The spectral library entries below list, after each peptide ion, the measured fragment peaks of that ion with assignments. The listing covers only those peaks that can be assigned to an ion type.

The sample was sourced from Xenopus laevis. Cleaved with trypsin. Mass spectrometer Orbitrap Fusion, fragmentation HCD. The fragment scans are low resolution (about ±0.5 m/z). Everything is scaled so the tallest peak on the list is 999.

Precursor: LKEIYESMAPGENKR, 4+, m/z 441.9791
136.03 658 Y immonium
175.02 365 y1
242.21 135 b2
286.06 141 y2-NH3
350.80 999 y6^2
371.16 210 b3
386.24 228 y7^2
399.14 195 y3-H2O
417.07 155 y3
484.27 142 b4
603.20 351 y5
604.28 132 y5 M+1
700.27 713 y6
701.21 355 y6 M+1
771.30 162 y7
772.40 98 y7 M+1
Estimated confidence: 0.99

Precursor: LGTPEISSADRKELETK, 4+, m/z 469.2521
129.11 626 y1-H2O
147.03 615 y1
171.20 275 b2
230.13 237 y2-H2O
248.12 496 y2
340.19 162 y8^3
452.19 256 y7^2
459.71 960 y12^3
480.17 368 b5-H2O
535.15 640 y14^3
545.41 153 y9^2
588.98 520 y10^2
623.49 182 y11-H2O^2
632.39 999 y11^2
689.02 339 y12^2
744.36 116 y13-H2O^2
753.48 285 y13^2
801.98 170 y14^2
Estimated confidence: 0.99